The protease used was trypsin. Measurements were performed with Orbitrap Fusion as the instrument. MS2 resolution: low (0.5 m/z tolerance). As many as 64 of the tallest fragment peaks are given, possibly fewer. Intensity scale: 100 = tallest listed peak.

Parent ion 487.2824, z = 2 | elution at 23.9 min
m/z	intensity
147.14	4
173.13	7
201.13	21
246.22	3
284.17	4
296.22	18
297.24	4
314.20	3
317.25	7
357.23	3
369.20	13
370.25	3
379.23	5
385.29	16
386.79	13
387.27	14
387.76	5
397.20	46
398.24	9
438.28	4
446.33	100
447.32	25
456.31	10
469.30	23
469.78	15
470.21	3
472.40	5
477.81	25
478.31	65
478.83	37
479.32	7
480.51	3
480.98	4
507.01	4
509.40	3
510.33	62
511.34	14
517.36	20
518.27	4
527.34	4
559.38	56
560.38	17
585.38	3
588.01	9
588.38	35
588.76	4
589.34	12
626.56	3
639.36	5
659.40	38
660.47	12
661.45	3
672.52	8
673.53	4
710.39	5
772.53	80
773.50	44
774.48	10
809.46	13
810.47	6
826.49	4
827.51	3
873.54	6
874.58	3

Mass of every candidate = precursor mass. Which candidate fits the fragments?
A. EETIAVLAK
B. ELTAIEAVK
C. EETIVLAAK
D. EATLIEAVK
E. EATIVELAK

It's D: EATLIEAVK. The b and y ions that match come to 2 for A, 6 for B, 2 for C, 10 for D and 7 for E.

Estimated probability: 99%
Marked peaks: y1 147.14, y2 246.22, y3 317.25, y4 446.33, y5 559.38, y6 672.52, y7 773.50, b2 201.13, y8-18 826.49, b3-18 284.17, b4-18 397.20, b5-18 510.33, b6-18 639.36, b7-18 710.39, b8-18 809.46, a2 173.13, y7^2 or a4 387.27, parent-18^2 478.31, b4-18 13C 398.24, y4 13C 447.32, b5-18 13C 511.34, y5 13C 560.38, y6 13C 673.53, y7 13C 774.48, b8-18 13C 810.47